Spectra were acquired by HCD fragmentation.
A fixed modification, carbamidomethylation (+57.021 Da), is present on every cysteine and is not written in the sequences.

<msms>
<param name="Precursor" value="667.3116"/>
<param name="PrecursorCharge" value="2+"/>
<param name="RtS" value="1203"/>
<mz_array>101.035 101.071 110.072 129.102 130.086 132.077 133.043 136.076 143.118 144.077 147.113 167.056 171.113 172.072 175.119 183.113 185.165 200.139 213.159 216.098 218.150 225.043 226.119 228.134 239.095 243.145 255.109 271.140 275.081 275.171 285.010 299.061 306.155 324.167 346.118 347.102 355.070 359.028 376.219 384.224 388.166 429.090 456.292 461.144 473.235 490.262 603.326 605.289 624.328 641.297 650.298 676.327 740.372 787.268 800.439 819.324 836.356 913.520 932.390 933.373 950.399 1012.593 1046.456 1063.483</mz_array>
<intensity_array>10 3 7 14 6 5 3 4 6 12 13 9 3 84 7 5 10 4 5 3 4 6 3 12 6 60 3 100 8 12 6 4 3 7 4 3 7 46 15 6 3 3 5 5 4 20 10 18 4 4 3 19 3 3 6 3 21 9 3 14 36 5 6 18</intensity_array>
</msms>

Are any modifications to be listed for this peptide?
Yes, list carbamylation on the N-terminus.

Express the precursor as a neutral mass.
Take the m/z, subtract 1.00728, multiply what remains by 2, and you get 1332.609 Da.

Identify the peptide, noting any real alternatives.
[+43.0058]-GAVINCADNTGAK
Estimated confidence: 99%

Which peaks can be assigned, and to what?
147.11 (y1 +K); 218.15 (y2 +A); 275.17 (y3 +G); 376.22 (y4 +T); 490.26 (y5 +N); 605.29 (y6 +D); 676.33 (y7 +A); 836.36 (y8 +C); 950.40 (y9 +N); 1063.48 (y10 +I); 101.04 (b1 +[+43.0058]-G); 172.07 (b2 +A); 271.14 (b3 +V); 384.22 (b4 +I); 129.10 (y1-H2O); 130.09 (y1-NH3); 200.14 (y2-H2O); 473.24 (y5-NH3); 819.32 (y8-NH3); 932.39 (y9-H2O); 933.37 (y9-NH3); 1046.46 (y10-NH3); 144.08 (a2); 243.15 (a3); 143.12 (internal AV-CO); 171.11 (internal AV); 185.17 (internal VI-CO); 213.16 (internal VI); 216.10 (internal NT); 228.13 (internal IN); 275.08 (internal NC); 346.12 (internal NCA); 347.10 (internal CAD); 388.17 (internal INC); 461.14 (internal NCAD); 133.04 (imm. C(cam))

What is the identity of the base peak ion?
m/z 271.140 = b3; the first 3 residues (GAV), charge 1+.

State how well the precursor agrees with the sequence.
The calculated m/z comes out at 667.3119, for an error of -0.4 ppm.

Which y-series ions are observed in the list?
y1, y2, y3, y4, y5, y6, y7, y8, y9 and y10.

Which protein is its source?
Large ribosomal subunit protein uL14 (RPL23, P62829), residues 23 to 35.